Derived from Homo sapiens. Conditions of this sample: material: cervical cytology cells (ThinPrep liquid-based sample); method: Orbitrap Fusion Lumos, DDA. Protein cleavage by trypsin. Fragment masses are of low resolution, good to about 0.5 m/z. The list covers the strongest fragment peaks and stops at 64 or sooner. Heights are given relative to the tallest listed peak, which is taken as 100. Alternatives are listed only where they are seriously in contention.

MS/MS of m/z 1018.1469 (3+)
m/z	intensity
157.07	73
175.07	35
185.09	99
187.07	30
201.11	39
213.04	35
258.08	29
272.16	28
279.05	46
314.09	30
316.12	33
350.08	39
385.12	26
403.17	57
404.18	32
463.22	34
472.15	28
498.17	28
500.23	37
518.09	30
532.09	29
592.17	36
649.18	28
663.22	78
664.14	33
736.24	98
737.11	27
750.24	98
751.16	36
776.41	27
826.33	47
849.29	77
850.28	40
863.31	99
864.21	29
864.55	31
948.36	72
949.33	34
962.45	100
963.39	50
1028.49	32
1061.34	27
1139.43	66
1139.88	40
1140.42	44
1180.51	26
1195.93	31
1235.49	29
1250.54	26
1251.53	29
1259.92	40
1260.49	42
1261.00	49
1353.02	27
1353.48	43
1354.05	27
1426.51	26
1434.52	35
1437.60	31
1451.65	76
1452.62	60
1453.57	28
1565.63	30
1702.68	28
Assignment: none found
Measured neutral mass: 3051.419 Da